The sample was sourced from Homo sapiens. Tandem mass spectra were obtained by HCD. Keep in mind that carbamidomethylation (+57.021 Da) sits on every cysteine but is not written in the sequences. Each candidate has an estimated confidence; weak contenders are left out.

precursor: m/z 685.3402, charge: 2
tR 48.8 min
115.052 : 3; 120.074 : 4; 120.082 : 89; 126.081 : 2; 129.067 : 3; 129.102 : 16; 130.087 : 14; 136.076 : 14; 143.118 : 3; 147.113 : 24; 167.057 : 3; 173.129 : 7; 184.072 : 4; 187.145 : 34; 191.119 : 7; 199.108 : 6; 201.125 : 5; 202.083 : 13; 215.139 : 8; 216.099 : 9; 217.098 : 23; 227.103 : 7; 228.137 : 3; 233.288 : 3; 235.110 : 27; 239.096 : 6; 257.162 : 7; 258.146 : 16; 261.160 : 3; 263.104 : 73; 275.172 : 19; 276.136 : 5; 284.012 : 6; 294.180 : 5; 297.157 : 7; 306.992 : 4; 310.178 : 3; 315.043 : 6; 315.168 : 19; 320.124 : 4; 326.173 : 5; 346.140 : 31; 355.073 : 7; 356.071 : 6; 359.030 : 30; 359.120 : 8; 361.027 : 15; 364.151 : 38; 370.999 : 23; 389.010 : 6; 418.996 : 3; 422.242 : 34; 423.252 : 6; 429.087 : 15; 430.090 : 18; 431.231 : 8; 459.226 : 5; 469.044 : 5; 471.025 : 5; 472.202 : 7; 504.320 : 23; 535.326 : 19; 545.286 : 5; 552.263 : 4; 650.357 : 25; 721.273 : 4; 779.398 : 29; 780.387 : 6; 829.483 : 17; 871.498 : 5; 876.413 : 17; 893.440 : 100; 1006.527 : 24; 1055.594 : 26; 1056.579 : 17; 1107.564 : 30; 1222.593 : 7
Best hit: FDTLNEDLFQK [secure]
Modifications: none
Molecular formula: C62H92N14O21
Calculated monoisotopic mass: 1368.6561 Da
Precursor mass error: +7.1 ppm
Explained intensity: 62%
Neutral mass: 1368.666 Da
Order taken from the database: none
Ion assignments: 147.113 = y1 +K, 275.172 = y2 +Q, 422.242 = y3 +F, 535.326 = y4 +L, 650.357 = y5 +D, 779.398 = y6 +E, 893.440 = y7 +N, 1006.527 = y8 +L, 1107.564 = y9 +T, 1222.593 = y10 +D, 263.104 = b2 +FD, 364.151 = b3 +T, 129.102 = y1-H2O, 130.087 = y1-NH3, 257.162 = y2-H2O, 258.146 = y2-NH3, 876.413 = y7-NH3, 545.286 = y9-H2O^2, 346.140 = b3-H2O, 459.226 = b4-H2O, 235.110 = a2, 187.145 = internal TL-CO, 215.139 = internal TL, 228.137 = internal LN, 261.160 = internal LF, 276.136 = internal FQ, 359.120 = internal NED, 472.202 = internal LNED, 120.082 = immonium F